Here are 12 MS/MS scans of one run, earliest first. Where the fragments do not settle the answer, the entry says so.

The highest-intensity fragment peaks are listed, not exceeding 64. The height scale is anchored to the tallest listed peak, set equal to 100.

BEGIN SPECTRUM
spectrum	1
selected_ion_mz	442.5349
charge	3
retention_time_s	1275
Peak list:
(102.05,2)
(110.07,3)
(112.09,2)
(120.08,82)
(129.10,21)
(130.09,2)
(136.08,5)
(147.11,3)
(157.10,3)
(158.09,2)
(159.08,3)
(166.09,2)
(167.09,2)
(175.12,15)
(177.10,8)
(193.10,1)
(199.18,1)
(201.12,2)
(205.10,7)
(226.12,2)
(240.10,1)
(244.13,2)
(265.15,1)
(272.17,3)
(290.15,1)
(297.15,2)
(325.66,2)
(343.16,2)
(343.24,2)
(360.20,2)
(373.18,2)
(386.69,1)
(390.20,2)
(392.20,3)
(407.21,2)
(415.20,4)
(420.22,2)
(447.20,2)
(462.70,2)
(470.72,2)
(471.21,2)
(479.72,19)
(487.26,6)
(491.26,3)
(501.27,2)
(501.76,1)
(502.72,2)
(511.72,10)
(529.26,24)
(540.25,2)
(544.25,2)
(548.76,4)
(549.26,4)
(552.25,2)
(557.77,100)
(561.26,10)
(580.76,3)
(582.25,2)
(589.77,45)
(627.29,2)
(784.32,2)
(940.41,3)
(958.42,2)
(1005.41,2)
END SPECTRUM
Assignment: FGVEQD[+57.0215]RM[+15.9949]DR - 65% or FGVEQDRM[+15.9949]D[+57.0215]R - 5%
Marked peaks for the first candidate:
imm(E) 102.05
imm(R-NH3) 112.09
imm(F) 120.08
internal-GV-CO 129.10
internal-GV 157.10
y1-NH3 158.09
y1 175.12
a2 177.10
b2 205.10
y4-CH4SO++ 265.15
y2 290.15
y4++ 297.15
y3-CH4SO 373.18
b4-H2O 415.20
y6++ 447.20
y7-CH4SO++ 479.72
y7-H2O++ 502.72
y7++ 511.72
y8-CH4SO++ 529.26
y8-H2O++ 552.25
y9-CH4SO++ 557.77
y8++ 561.26
y9-H2O++ 580.76
y9++ 589.77
y7-NH3 1005.41

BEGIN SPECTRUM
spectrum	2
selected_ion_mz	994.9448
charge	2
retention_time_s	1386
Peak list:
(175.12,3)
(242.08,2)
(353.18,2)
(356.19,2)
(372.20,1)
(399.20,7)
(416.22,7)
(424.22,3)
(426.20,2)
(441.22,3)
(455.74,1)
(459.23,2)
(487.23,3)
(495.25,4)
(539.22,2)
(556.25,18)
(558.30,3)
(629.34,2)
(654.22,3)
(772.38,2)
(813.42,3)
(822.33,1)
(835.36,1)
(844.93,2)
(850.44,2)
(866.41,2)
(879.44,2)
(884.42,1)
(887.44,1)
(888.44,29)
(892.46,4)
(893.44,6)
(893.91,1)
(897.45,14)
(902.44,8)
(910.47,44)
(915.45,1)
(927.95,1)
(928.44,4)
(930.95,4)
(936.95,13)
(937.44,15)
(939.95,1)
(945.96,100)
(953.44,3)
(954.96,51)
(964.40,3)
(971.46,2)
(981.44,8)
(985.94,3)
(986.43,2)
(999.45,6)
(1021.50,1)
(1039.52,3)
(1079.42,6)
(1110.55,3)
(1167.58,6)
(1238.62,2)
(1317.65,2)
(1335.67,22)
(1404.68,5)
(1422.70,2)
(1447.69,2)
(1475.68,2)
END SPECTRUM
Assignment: DSGARS[+79.9663]PAGAEPPSAAAPSGR - 98%
Marked peaks:
y1 175.12
b3-H2O 242.08
internal-PPSA 353.18
internal-SGAR 372.20
y4-NH3 399.20
y4 416.22
internal-PPSAA 424.22
internal-PAGAE 426.20
y10++ 455.74
a5 459.23
b5 487.23
internal-PPSAAA 495.25
b6-H3PO4 556.25
y6 558.30
y7 629.34
b6 654.22
y9 813.42
y19-H3PO4++ 844.93
y20-H3PO4++ 888.44
y10-H2O 892.46
y10-NH3 893.44
y19++ 893.91
y10 910.47
y20-H2O++ 928.44
y20++ 937.44
precursor-H3PO4++ 945.96
b11-H3PO4 981.44
precursor-H2O++ 985.94
precursor-NH3++ 986.43
y11-H2O 1021.50
y11 1039.52
b11 1079.42
y12 1110.55
y13 1167.58
y14 1238.62
y15-H2O 1317.65
y15 1335.67
y16-H3PO4 1404.68
b17-H3PO4 1475.68

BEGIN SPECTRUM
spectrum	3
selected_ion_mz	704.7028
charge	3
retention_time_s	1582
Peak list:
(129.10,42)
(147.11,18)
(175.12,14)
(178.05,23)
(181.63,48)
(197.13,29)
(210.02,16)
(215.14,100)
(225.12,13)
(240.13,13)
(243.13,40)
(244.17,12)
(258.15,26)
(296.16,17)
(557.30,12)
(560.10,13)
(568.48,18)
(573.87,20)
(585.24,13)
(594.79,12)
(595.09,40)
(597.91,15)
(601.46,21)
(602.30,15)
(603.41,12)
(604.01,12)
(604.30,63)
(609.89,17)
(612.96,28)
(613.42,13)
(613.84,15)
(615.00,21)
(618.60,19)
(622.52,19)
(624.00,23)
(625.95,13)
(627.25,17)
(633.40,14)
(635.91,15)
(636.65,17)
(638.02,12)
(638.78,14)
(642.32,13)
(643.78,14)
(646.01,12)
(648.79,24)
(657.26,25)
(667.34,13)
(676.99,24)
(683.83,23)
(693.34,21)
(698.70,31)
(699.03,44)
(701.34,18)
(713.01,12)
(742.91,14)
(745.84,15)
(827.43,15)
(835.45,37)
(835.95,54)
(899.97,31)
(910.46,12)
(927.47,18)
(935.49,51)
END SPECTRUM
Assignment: ELAEGEKRLPE[+57.0215]ETVAQQK - 10% or ELAEGEKRLPEE[+57.0215]TVAQQK - 10% or ELAEGE[+57.0215]KRLPEETVAQQK - 10%
Marked peaks for the first candidate:
y1-H2O 129.10
y1 147.11
a2 215.14
b2-H2O 225.12
b2 243.13
y2-NH3 258.15
b3-H2O 296.16
y16+++ 624.00
precursor-H2O+++ 698.70
precursor-NH3+++ 699.03
y14++ 835.45
y14++ isotope 835.95
y15++ 899.97
b16-H2O++ 910.46
y16++ 935.49

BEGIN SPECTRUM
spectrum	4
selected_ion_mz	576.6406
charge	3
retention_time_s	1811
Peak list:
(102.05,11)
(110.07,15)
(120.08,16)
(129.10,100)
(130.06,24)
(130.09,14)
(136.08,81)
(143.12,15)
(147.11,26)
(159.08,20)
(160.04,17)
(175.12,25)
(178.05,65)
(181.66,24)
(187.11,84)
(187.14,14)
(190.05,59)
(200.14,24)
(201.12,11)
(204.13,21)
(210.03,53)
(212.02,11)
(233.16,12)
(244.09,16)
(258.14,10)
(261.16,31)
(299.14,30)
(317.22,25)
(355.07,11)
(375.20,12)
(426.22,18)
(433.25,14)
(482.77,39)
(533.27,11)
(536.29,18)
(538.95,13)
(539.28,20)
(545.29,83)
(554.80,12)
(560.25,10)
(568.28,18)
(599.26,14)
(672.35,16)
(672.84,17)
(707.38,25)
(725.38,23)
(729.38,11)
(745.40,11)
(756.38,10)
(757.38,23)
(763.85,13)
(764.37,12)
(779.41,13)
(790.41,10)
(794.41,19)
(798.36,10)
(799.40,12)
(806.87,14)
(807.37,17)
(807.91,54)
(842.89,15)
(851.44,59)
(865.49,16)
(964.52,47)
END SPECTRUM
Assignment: IGTLEKEH[+57.0215]NIFQNK - 20% or IGTLEKE[+57.0215]HNIFQNK - 10% or IGTLE[+57.0215]KEHNIFQNK - 5%
Marked peaks for the first candidate:
imm(E) 102.05
imm(H) 110.07
imm(F) 120.08
y1-H2O 129.10
y1-NH3 130.09
a2 143.12
y1 147.11
y2 261.16
y4 536.29
y13+++ 538.95
y10++ 672.35
b12-H2O++ 725.38
y12++ 779.41
y13-NH3++ 799.40
y13++ 807.91

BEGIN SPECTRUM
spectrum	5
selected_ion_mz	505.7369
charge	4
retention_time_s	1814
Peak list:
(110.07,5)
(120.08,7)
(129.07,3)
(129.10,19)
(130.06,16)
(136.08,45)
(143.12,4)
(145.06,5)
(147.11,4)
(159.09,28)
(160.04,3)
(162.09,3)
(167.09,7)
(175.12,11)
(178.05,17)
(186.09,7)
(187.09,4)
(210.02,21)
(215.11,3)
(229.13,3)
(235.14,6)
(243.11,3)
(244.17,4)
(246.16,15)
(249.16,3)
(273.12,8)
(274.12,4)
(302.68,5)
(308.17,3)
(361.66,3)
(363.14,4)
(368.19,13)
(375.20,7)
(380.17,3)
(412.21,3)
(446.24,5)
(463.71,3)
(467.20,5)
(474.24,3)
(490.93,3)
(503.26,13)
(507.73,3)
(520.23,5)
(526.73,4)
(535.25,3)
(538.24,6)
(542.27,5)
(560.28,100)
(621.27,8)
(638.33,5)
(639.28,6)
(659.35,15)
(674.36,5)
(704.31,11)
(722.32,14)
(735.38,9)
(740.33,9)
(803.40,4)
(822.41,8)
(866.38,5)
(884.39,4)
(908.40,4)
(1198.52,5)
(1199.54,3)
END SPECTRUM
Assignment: [+57.0215]-NAHSATTWSGQYVGGAEAR - 45% or NAH[+57.0215]SATTWSGQYVGGAEAR - 30%
Marked peaks for the first candidate:
imm(H) 110.07
internal-GA 129.07
imm(Y) 136.08
internal-SG 145.06
imm(W) 159.09
y1 175.12
internal-GQ 186.09
a2 215.11
y2-NH3 229.13
b2 243.11
y2 246.16
internal-SGQ 273.12
internal-WS 274.12
b7-H2O++ 361.66
b3-NH3 363.14
y3 375.20
b3 380.17
y4 446.24
b8++ 463.71
b4 467.20
y5 503.26
b5-H2O 520.23
b10-H2O++ 526.73
b5 538.24
y6 560.28
b6-H2O 621.27
b6 639.28
y7 659.35
b7-H2O 722.32
b7 740.33
y8 822.41
b8-H2O 908.40
b11 1198.52

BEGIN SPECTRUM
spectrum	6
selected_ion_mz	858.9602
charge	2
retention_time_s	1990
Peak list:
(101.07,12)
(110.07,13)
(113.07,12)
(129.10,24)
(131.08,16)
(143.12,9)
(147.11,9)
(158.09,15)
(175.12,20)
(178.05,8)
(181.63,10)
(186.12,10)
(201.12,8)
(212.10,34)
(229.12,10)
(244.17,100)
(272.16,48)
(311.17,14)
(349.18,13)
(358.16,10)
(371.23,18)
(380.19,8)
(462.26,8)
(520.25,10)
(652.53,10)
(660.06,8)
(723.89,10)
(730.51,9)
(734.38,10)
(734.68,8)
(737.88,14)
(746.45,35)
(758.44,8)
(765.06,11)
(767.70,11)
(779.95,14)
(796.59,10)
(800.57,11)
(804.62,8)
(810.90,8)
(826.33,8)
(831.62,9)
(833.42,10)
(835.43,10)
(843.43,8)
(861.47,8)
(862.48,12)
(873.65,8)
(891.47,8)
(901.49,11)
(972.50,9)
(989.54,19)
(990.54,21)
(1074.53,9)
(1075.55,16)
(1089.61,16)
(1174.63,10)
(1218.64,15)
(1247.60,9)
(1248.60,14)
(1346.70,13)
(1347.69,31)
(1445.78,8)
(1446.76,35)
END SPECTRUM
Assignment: [+57.0215]-TIVEEVQDGKVISSR - 65%
Marked peaks:
imm(Q) 101.07
a1 131.08
y1-NH3 158.09
y1 175.12
a2 244.17
b2 272.16
y3 349.18
internal-VEE 358.16
b3 371.23
y4 462.26
y7 746.45
y8 861.47
y9-NH3 972.50
y9 989.54
y9 isotope 990.54
y12 1346.70
y13 1445.78

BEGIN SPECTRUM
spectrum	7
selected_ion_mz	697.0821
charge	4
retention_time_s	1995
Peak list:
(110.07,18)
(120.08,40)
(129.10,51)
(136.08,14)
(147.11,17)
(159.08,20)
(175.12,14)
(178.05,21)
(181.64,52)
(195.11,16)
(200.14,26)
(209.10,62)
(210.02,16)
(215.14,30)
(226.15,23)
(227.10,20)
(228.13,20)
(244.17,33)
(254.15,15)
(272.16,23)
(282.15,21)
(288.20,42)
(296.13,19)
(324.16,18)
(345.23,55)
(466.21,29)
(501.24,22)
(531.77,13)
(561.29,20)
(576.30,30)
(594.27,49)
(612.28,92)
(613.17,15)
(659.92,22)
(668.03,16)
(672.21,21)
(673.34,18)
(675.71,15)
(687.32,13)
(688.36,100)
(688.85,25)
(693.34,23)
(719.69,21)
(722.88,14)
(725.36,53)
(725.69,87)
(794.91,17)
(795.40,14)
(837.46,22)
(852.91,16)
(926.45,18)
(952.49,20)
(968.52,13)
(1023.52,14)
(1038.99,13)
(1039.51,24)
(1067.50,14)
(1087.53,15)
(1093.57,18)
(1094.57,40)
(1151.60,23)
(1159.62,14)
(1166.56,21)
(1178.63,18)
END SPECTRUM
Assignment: AHSSTQPPEFDSGVETFSVH[+57.0215]TDKPK - 20% or AHSSTQPPEFDSGVETFSVHTD[+57.0215]KPK - 10% or AHSSTQPPEFDSGVETFSVHTDK[+57.0215]PK - 5%
Marked peaks for the first candidate:
imm(H) 110.07
imm(F) 120.08
y1-H2O 129.10
y1 147.11
b2 209.10
y2-H2O 226.15
y2 244.17
b3 296.13
internal-PPE 324.16
b5-H2O 466.21
b6-H2O 594.27
b6 612.28
y11++ 673.34
y12++ 722.88
y19+++ 725.36
y14++ 794.91
y8 968.52
y18++ 1038.99
y19++ 1087.53

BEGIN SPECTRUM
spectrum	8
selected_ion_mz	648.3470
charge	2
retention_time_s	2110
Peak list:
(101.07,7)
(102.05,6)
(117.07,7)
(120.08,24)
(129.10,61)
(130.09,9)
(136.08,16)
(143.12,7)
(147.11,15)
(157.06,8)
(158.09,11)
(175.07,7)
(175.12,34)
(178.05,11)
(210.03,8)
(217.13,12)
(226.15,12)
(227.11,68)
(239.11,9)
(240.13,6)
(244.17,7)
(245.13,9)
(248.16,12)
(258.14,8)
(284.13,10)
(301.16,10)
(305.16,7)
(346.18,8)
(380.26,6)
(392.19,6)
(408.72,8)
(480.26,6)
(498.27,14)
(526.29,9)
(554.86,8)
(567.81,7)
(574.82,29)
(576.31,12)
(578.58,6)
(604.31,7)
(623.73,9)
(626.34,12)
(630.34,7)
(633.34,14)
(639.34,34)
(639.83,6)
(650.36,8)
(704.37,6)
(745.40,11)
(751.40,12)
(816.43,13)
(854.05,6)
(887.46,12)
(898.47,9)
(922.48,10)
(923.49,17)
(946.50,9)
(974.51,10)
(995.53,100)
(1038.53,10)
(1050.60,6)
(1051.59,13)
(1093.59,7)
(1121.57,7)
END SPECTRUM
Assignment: [+57.0215]-SRPFTVAASFR - 75%
Marked peaks:
a1 117.07
imm(F) 120.08
y1-NH3 158.09
y1 175.12
internal-PF-CO 217.13
internal-PF 245.13
b2-NH3 284.13
b2 301.16
y2-NH3 305.16
internal-PFT 346.18
y3-NH3 392.19
b7++ 408.72
y4 480.26
y9++ 498.27
y10-NH3++ 567.81
y10++ 576.31
y6-NH3 633.34
precursor-H2O++ 639.34
precursor-NH3++ 639.83
y6 650.36
b6 745.40
y7 751.40
b7 816.43
b8 887.46
y8 898.47
a9 946.50
b9 974.51
y9 995.53
b10 1121.57

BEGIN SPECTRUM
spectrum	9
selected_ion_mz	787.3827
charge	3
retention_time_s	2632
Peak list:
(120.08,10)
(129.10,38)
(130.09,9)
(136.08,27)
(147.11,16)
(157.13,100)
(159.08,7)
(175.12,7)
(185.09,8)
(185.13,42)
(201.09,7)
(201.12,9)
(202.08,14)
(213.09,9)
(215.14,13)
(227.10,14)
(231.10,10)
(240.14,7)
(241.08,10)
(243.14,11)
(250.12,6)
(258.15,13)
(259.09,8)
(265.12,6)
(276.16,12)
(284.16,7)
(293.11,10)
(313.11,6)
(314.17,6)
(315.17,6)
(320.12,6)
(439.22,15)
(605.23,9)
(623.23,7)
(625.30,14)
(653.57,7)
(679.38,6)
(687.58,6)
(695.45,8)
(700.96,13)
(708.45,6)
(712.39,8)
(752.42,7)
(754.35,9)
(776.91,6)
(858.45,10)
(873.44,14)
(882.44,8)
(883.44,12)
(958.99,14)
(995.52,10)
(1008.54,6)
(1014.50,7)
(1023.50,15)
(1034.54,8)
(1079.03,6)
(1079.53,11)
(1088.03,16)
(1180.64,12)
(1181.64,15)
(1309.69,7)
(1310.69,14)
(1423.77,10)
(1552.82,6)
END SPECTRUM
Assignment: LSTEPSPEFSNYSEIAK[+57.0215]FEK - 35%
Marked peaks:
imm(F) 120.08
y1-H2O 129.10
y1-NH3 130.09
imm(Y) 136.08
y1 147.11
b2 201.12
y2-H2O 258.15
y2 276.16
b3-H2O 284.16
y5 679.38
y8 1008.54

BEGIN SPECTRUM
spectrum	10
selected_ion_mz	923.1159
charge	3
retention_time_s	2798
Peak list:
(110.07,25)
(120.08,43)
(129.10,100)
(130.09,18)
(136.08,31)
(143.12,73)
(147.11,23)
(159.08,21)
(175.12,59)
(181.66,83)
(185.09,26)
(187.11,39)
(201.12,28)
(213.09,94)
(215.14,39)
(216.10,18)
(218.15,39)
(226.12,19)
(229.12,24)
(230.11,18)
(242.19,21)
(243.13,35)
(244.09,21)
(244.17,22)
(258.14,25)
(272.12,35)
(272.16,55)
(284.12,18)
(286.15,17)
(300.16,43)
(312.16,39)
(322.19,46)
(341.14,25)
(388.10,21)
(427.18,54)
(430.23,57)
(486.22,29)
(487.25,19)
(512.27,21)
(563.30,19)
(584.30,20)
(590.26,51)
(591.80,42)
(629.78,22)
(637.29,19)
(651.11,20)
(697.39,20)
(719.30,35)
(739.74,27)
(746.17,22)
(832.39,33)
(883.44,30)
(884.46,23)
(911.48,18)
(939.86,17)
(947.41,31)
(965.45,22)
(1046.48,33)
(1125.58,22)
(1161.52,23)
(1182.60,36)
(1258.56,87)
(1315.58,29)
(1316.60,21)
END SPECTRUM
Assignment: LEGE[+57.0215]LKGPSVDVEVPDVDLEC[+57.0215]PDAK - 50% or LEGELKGPSVD[+57.0215]VEVPDVDLEC[+57.0215]PDAK - 10% or [+57.0215]-LEGELKGPSVDVEVPDVDLEC[+57.0215]PDAK - 5% or LE[+57.0215]GELKGPSVDVEVPDVDLEC[+57.0215]PDAK - 5%
Marked peaks for the first candidate:
y1-H2O 129.10
y1-NH3 130.09
y1 147.11
y2-NH3 201.12
a2 215.14
y2 218.15
b2 243.13
a3 272.16
internal-PDA 284.12
b3 300.16
internal-VPD 312.16
internal-PDVD 427.18
y4 430.23
b4 486.22
y5 590.26
b11++ 591.80
y11++ 629.78
y6 719.30
y7 832.39
y8 947.41
y9 1046.48
b11 1182.60
y11 1258.56

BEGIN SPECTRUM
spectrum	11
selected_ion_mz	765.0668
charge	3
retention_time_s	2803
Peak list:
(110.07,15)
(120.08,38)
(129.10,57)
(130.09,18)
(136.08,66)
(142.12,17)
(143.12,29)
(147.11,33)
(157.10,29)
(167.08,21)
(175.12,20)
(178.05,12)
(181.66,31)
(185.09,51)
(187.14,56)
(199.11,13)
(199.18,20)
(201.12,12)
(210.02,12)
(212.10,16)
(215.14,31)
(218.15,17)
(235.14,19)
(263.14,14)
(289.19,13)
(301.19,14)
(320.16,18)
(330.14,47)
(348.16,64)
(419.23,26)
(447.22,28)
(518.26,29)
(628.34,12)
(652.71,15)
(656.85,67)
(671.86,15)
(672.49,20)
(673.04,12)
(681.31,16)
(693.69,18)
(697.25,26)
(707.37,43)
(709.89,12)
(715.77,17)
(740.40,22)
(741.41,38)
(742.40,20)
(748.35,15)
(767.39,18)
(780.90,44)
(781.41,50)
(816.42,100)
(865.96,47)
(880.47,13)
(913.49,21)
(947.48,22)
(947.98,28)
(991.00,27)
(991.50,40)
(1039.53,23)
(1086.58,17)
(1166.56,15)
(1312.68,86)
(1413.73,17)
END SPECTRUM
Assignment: KPRGTEGLSASESLM[+15.9949]LKSDAAK via the M+1 peak - 60%
Marked peaks:
y1-H2O 129.10
y1-NH3 130.09
y1 147.11
y2-NH3 201.12
y2 218.15
y3 289.19
b14++ 707.37
b14 1413.73

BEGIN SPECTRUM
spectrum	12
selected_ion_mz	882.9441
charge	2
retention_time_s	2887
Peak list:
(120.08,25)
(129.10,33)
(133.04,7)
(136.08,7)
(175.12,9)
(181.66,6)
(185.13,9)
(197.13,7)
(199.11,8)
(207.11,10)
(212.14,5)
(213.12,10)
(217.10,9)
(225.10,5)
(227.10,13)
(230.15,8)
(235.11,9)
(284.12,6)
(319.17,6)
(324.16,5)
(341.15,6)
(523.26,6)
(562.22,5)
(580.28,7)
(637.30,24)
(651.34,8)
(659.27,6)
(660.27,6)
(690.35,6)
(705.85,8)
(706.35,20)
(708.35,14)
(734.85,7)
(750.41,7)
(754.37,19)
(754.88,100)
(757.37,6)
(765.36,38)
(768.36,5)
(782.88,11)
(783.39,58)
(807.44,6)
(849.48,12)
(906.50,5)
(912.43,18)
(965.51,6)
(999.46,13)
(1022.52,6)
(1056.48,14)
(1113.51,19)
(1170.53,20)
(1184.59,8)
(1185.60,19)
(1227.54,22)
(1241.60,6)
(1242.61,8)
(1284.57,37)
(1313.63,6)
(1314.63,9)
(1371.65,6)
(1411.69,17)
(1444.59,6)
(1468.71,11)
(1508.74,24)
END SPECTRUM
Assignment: [+57.0215]-VTPPEGYDVVTVFRE - 35%
Marked peaks:
imm(F) 120.08
a1 129.10
imm(Y) 136.08
a2 230.15
y5 651.34
y12++ 705.85
y6 750.41
y13++ 754.37
y7 849.48
y10 1184.59
y11 1313.63
b12 1314.63

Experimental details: Taxon: Mus musculus. Recorded for this sample: material: keratinocytes; genotype: Cre-inducible TurboID-MAP3K1 transgenic. Proteolysis: trypsin. Instrument used: Orbitrap Eclipse. Fragmentation used: HCD.